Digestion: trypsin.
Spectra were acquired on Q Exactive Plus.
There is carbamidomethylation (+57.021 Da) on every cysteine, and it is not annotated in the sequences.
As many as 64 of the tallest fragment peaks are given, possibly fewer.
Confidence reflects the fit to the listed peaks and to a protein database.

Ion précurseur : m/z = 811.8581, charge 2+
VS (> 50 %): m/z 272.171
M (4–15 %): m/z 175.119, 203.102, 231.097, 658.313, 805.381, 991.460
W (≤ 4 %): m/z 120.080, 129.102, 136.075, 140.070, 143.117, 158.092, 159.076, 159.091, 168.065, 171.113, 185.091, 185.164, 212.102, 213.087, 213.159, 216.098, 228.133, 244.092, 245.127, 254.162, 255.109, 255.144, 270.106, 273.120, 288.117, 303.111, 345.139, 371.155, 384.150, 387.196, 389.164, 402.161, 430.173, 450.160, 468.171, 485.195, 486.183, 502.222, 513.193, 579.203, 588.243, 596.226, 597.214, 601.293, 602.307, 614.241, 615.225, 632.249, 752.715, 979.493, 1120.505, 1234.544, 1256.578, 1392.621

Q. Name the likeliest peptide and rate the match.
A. TEGTNEWFGVDDPR
Confidence: 0.99
Could also be: nothing close

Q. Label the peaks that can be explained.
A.
mz,ion
120.080,imm(F)
158.092,y1-NH3
159.076,int GT
159.091,imm(W)
175.119,y1
203.102,a2
213.087,b2-H2O
216.098,int TN
231.097,b2
244.092,int NE
254.162,y2-H2O
255.109,int GTN-H2O
255.144,y2-NH3
270.106,b3-H2O
272.171,y2
273.120,int GTN
288.117,b3
345.139,int TNE
371.155,b4-H2O
387.196,y3
389.164,b4
402.161,int EGTN
430.173,int NEW
485.195,b5-H2O
486.183,b5-NH3
502.222,y4
601.293,y5
614.241,b6-H2O
615.225,b6-NH3
632.249,b6
658.313,y6
805.381,y7
991.460,y8
1120.505,y9
1234.544,y10
1392.621,y12

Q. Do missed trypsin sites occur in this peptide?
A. None.